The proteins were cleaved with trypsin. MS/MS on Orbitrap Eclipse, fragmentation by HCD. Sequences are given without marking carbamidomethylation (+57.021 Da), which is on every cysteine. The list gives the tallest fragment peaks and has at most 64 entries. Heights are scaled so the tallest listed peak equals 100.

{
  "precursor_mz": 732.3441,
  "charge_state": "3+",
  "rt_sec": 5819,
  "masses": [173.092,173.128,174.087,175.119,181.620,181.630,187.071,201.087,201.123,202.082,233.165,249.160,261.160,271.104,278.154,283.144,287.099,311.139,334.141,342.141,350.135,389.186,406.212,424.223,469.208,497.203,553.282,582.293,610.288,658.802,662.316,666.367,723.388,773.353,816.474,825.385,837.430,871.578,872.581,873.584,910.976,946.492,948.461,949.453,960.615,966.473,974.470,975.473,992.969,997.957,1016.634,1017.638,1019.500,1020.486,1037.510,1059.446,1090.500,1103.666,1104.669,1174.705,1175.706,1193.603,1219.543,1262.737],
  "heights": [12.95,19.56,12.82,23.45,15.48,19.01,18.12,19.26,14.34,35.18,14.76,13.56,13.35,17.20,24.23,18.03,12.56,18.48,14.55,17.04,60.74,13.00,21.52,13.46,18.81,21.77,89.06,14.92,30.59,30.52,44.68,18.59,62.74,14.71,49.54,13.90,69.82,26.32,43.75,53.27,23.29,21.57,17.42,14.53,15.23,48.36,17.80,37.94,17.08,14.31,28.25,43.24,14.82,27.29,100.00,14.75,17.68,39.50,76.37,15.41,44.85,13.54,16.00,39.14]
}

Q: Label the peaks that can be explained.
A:
| m/z | ion |
|---|---|
| 187.071 | b2 |
| 278.154 | y2 |
| 287.099 | internal-NDG |
| 350.135 | b3 |
| 389.186 | y3-NH3 |
| 406.212 | y3 |
| 424.223 | internal-YFL |
| 469.208 | a4 |
| 497.203 | b4 |
| 553.282 | y4 |
| 582.293 | a5 |
| 610.288 | b5 |
| 666.367 | y5 |
| 723.388 | y6 |
| 773.353 | b6 |
| 837.430 | y7 |
| 948.461 | y8-H2O |
| 949.453 | y8-NH3 |
| 966.473 | y8 |
| 1019.500 | y9-H2O |
| 1020.486 | y9-NH3 |
| 1037.510 | y9 |
| 1059.446 | b9 |
| 1193.603 | y11 |

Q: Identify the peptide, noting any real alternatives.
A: ADYFLYNDGVAENGIFQMK
P(correct): 99%

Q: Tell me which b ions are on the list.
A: b2, b3, b4, b5, b6 and b9.

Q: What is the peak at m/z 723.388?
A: m/z: 723.388 | Ion: y6 | Description: the last 6 residues (GIFQMK), charge 1+